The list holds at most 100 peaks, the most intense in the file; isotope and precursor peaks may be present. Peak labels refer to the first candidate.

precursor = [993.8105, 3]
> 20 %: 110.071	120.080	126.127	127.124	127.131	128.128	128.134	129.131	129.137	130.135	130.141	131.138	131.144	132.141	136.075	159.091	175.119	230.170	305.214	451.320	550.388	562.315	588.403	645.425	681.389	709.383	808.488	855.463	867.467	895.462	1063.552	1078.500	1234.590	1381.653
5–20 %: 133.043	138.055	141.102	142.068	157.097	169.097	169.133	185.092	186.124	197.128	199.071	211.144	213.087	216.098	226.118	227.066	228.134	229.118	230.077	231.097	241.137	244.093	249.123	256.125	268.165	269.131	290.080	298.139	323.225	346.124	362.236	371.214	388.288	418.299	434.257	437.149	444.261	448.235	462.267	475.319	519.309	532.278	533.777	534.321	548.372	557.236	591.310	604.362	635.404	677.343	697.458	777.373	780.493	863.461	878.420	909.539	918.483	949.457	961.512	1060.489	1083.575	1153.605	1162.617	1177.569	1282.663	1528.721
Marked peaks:
120.08	Imm-F
126.13	reporter
127.12	reporter
127.13	reporter
128.13	reporter
128.13	reporter
129.13	reporter
129.14	reporter
130.14	reporter
130.14	reporter
131.14	reporter
131.14	reporter
132.14	reporter
133.04	Imm-C(cam)
141.10	int(PA-28)
157.10	int(GV)
159.09	Imm-W
169.10	int(PA)
175.12	y1
229.12	int(VE)
268.17	int(PAV)
290.08	int(C[+57.0215]E)
305.21	intact tag
346.12	int(EES)
434.26	b1
437.15	int(C[+57.0215]EF)
444.26	y4-18
462.27	y4
534.32	a2
557.24	int(PAVC[+57.0215]E)
562.32	b2
591.31	y5
681.39	a3
709.38	b3
777.37	y7
867.47	a4
878.42	y8
895.46	b4
949.46	y9
1060.49	y10-18
1063.55	b6
1078.50	y10
1162.62	b7
1177.57	y11
1234.59	y12
1381.65	y13
1528.72	y14
Candidates, best first:
* [+304.2071]-EQFWPAVC[+57.0215]EFFGVEATGEESSIR, probability 0.99
Formula: C128[13C]7H196N30[15N]2O42S; Monoisotopic mass: 2978.4081 Da; Precursor mass error: +0.5 ppm; Matched intensity: 67%; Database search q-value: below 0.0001; Species: Mus musculus; Measured neutral mass: 2978.410 Da

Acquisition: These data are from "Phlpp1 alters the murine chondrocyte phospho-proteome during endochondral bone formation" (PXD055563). The biological source of the sample is Mus musculus. enzyme=trypsin. Which instrument? Orbitrap Fusion Lumos.